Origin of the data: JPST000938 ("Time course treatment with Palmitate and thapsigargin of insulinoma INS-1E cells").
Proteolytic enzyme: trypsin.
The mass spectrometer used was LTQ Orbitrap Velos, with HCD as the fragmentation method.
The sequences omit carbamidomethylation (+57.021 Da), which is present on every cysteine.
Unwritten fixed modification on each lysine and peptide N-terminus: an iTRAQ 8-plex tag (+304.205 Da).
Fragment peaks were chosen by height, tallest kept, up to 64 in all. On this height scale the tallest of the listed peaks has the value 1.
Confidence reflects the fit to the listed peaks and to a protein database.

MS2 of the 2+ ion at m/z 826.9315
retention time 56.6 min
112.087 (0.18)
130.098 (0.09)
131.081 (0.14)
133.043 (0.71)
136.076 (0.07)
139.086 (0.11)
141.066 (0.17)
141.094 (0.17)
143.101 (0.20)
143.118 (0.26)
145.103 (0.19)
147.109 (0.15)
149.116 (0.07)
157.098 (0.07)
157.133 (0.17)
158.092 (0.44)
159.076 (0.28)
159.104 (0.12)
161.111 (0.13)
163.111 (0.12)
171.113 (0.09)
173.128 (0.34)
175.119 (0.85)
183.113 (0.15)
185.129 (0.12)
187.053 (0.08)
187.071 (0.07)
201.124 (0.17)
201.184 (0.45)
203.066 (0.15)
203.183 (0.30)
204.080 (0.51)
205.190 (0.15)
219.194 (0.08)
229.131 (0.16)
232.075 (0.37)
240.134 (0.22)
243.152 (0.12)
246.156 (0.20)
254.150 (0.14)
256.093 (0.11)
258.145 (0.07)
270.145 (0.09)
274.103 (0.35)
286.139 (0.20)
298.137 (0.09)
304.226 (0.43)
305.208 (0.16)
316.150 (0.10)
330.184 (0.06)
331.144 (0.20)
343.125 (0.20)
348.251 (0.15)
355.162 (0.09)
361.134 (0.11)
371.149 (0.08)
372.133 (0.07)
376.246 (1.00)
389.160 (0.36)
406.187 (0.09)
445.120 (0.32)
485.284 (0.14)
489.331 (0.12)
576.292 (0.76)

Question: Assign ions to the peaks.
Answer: imm(R-NH3) = 112.087, imm(C(cam)) = 133.043, y1-NH3 = 158.092, y1 = 175.119, y2-NH3 = 229.131, y2 = 246.156, internal SAD-H2O = 256.093, internal SAD = 274.103, internal IDG = 286.139, internal DSI-H2O = 298.137, intact tag = 305.208, internal DSI = 316.150, internal GIC = 331.144, a1 = 348.251, internal SADS = 361.134, b1 = 376.246, y3-NH3 = 389.160, y3 = 406.187, b2 = 489.331, y5 = 576.292

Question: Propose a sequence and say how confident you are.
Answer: AISADSIDGICAR (0.99)